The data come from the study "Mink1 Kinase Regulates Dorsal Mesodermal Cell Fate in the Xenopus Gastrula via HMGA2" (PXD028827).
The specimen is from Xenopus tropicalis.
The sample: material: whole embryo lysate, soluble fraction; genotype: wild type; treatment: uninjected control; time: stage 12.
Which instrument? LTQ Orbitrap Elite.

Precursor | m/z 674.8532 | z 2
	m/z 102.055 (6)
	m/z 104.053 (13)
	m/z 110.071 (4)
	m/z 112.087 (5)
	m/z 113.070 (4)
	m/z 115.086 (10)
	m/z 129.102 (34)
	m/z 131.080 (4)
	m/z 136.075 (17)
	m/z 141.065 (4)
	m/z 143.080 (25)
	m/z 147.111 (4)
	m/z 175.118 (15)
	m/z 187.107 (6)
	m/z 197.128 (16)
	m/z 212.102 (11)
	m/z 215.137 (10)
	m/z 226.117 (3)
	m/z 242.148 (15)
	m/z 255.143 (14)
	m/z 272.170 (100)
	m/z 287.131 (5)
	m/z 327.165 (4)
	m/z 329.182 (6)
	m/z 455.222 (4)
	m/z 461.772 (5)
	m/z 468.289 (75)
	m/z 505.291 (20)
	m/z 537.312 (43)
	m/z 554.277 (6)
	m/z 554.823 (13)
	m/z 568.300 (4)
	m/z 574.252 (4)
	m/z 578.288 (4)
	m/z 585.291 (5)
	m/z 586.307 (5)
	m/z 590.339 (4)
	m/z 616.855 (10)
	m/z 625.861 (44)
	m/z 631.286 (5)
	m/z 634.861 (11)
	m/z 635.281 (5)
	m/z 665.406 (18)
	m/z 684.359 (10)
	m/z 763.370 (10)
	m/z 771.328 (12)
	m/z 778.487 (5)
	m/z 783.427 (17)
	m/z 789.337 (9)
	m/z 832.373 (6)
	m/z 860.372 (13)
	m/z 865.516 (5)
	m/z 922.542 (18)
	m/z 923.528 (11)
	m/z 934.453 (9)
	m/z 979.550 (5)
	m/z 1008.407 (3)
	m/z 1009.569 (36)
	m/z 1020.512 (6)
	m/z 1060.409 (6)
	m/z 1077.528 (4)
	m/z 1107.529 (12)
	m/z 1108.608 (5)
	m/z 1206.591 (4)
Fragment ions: 112.09 is immonium R-NH3, 115.09 is a2, 143.08 is b2, 175.12 is y1, 187.11 is internal VS, 197.13 is internal PV, 242.15 is b3, 255.14 is y2-NH3, 272.17 is y2, 329.18 is b4, 455.22 is b6-H2O, 461.77 is y9-H3PO4++, 468.29 is y4, 505.29 is y10-H3PO4++, 537.31 is y5-H3PO4, 554.28 is y10++, 554.82 is y11-H3PO4++, 568.30 is b7-H2O, 586.31 is b7, 590.34 is y12-H3PO4++, 625.86 is precursor-H3PO4++, 635.28 is y5, 665.41 is y6-H3PO4, 763.37 is y6, 778.49 is y7-H3PO4, 783.43 is b9-H3PO4, 865.52 is y8-H3PO4, 922.54 is y9-H3PO4, 979.55 is b11-H3PO4, 1009.57 is y10-H3PO4, 1020.51 is y9, 1077.53 is b11, 1107.53 is y10
Likeliest peptide: AAVSGSLKS[+79.9663]PVPR
Confidence: 0.99
Alternatives: none in contention
PTMs: phosphorylation on S9; Elemental formula: C55H98N17O20P; Calculated monoisotopic mass: 1347.6912 Da; Precursor mass error: +0.5 ppm; Matched intensity: 70%; Bonds covered: 8 of 12; Neutral mass: 1347.692 Da; Residues whose order the peaks leave open: G5-L7, P10-V11